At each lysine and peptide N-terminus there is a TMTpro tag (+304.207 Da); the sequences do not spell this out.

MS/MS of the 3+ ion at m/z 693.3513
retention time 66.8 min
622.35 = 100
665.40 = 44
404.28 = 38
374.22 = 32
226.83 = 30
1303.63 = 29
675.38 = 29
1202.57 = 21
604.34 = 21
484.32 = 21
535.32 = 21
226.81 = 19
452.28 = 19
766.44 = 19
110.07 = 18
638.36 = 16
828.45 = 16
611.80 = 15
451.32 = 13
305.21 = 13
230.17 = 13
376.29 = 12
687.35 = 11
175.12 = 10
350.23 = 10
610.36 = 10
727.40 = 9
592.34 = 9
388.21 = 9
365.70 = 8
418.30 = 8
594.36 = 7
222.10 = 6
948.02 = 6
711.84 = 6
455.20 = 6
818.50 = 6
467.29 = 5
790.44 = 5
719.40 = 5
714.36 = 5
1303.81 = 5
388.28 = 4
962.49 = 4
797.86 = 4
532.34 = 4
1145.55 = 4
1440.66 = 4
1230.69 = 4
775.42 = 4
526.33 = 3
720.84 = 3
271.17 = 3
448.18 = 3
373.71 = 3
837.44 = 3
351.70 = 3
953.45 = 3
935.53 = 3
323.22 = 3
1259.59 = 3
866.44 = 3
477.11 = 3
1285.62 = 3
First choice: FWHTGN(-nh3)GYTNEPVLR [70%] / none of these [30%]
Neutral mass: 2077.032 Da
Matched peaks: 110.07 imm(H) | 175.12 y1+ | 271.17 y2-NH3+ | 305.21 tag ion | 388.21 b3++ | 452.28 b1+ | 467.29 y4-NH3+ | 484.32 y4+ | 610.36 a2+ | 638.36 b2+ | 687.35 precursor-H2O+++ | 711.84 y13-H2O++ | 720.84 y13++ | 727.40 y6+ | 775.42 b3+ | 797.86 b11++ | 828.45 y7+ | 1145.55 y10+ | 1202.57 y11+ | 1285.62 y12-H2O+ | 1303.63 y12+ | 1440.66 y13+

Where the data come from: The sample was digested using trypsin. Measurements were performed with Orbitrap Fusion Lumos as the instrument.